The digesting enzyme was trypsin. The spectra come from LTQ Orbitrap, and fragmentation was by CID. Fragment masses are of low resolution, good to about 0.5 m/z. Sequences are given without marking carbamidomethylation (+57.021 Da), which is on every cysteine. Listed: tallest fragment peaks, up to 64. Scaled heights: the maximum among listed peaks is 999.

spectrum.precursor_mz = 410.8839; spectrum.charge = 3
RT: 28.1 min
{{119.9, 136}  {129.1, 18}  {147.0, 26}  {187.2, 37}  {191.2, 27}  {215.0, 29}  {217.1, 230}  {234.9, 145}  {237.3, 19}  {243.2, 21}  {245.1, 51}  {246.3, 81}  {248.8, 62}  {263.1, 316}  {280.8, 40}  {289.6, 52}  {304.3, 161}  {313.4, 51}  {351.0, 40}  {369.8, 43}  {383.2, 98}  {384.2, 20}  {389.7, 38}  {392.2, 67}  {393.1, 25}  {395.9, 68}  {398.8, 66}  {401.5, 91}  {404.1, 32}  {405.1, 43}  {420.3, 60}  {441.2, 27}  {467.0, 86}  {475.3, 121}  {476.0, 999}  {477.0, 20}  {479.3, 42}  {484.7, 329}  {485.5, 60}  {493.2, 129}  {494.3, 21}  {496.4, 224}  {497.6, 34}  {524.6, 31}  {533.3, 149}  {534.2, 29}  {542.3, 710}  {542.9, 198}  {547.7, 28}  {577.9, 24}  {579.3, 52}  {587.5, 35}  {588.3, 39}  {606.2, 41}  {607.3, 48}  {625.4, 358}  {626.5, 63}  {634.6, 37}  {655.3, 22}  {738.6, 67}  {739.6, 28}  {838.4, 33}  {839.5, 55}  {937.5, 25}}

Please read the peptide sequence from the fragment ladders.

With m/z 410.8839 and charge 3+, the precursor has a neutral mass of 1229.630 Da.

The y ladder begins at 19.018 (water plus a proton) and is read from the C-terminus:
y2 246.3: +227.3 = possibly A + R, or K/Q + V, or L/I + N
y3 383.2: +136.9 = H
y4 496.4: +113.2 = L/I
y5 625.4: +129.0 = E
y6 738.6: +113.2 = L/I
y7 839.5: +100.9 = T
Final y -> MH+: 391.1 = an unread stretch

The b series goes from the N-terminus, and its starting value is a proton (1.007):
b2 263.1: +262.1 = possibly D + F, or D + M(+15.99), or M + M, or V + Y
b3 392.2: +129.1 = E
b5 606.2: +214.0 = possibly D + V, or L/I + T

That gives <262.1>ETLELH<227.3>; these steps do not settle the rest. I and L are not distinguished.

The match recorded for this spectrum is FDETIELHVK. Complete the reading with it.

262.1 Da is FD, whose residues add up to 262.095.
227.3 Da is VK, whose residues add up to 227.163.
Total: 1229.629 Da calculated, 1229.630 Da from the precursor.

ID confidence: 99%
Interpreted peaks:
y1-18	129.1
b2-18	245.1
y2	246.3
b2	263.1
y5^2	313.4
y6^2	369.8
y3	383.2
y3 isotope	384.2
b3	392.2
b3 isotope	393.1
y7^2	420.3
b4-18	475.3
y8-18^2	476.0
y4-17	479.3
y8^2	484.7
b4 or b8^2	493.2
y4	496.4
y9-18^2	533.3
y9^2	542.3
b9^2	542.9
b5-18	588.3
b5	606.2
y5	625.4
y5 isotope	626.5
y6	738.6
y6 isotope	739.6
y7	839.5